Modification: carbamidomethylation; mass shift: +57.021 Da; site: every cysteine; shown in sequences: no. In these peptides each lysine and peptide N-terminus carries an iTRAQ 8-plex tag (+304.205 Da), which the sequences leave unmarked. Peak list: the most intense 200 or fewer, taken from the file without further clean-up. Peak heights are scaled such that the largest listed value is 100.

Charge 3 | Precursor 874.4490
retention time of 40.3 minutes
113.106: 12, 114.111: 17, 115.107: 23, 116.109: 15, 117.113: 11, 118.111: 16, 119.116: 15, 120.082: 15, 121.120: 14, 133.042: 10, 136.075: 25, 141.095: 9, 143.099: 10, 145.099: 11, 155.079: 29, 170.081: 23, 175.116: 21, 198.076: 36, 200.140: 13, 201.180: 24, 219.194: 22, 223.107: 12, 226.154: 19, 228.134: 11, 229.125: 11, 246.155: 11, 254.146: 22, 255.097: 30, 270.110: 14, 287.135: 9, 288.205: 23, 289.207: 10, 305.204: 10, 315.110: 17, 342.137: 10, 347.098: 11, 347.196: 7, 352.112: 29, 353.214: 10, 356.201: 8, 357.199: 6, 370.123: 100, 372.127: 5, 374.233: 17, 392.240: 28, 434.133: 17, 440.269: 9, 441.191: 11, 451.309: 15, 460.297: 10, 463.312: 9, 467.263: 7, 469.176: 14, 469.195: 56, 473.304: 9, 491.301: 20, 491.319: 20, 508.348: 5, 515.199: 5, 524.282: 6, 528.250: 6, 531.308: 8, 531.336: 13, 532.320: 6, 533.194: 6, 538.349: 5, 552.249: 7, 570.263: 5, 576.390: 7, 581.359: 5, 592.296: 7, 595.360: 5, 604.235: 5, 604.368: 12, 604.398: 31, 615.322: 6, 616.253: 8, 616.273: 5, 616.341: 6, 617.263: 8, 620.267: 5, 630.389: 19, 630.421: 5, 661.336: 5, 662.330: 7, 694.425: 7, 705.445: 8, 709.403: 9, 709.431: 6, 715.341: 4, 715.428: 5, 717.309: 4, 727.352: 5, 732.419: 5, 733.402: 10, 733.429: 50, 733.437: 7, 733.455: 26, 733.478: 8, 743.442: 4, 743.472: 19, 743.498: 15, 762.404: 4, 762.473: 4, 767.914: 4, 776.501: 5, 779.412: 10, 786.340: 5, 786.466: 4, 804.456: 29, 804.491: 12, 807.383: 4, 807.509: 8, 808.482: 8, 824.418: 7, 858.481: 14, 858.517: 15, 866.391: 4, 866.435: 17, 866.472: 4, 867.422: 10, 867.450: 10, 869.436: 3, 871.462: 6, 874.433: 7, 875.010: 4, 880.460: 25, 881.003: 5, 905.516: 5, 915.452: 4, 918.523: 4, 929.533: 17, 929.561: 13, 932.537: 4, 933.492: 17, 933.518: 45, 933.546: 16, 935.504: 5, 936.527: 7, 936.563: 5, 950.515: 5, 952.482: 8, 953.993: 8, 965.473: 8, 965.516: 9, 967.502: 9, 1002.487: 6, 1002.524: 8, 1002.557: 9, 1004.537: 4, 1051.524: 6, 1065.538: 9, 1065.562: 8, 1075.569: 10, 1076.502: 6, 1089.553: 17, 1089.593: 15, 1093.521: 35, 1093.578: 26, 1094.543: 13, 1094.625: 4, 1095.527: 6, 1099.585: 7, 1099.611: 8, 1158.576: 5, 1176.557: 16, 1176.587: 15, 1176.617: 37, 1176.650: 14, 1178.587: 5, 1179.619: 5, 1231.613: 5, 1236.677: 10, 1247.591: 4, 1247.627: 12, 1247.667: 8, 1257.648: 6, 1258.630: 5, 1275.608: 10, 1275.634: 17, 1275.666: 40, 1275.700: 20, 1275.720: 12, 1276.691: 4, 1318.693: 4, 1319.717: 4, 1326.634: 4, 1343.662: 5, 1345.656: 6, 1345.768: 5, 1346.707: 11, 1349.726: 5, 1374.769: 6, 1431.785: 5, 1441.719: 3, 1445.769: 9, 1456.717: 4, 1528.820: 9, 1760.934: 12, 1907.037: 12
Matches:
  SVLEAECPGVVSCADIVALTAR (99%)
PTMs: only the fixed ones | Elemental formula: C104[13C]7H189N30[15N]O37S2 | Precursor error: -9.7 ppm | Intensity explained: 28% | Bond coverage: 18 of 21 | Protein match: Peroxidase (Ahy_A03g015616, A0A445E0U7) | Organism: Arachis hypogaea | Precursor neutral mass: 2620.325 Da
Marked peaks: {"113.11": "tag reporter", "114.11": "tag reporter", "115.11": "tag reporter", "116.11": "tag reporter", "117.11": "tag reporter", "118.11": "tag reporter", "119.12": "tag reporter", "121.12": "tag reporter", "133.04": "imm. C(cam)", "175.12": "y1+", "229.13": "y2-NH3+", "246.16": "y2+", "315.11": "int(CPG)", "392.24": "b1+", "434.13": "int(SCAD)", "463.31": "a2+", "473.30": "b2-H2O+", "491.32": "b2+", "604.40": "b3+", "630.39": "y6+", "705.45": "a4+", "715.43": "b4-H2O+", "733.43": "b4+", "743.47": "y7+", "786.47": "b5-H2O+", "804.49": "b5+", "858.52": "y8+", "929.53": "y9+", "933.52": "b6+", "1089.55": "y10+", "1158.58": "y11-H2O+", "1176.62": "y11+", "1247.63": "b9+", "1257.65": "y12-H2O+", "1258.63": "y12-NH3+", "1275.67": "y12+", "1318.69": "a10+", "1346.71": "b10+", "1431.79": "y14+", "1445.77": "b11+", "1528.82": "y15+"}

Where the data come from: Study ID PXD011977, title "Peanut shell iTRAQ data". Species: Arachis hypogaea. Digest: trypsin. For these measurements the instrument was TripleTOF 5600.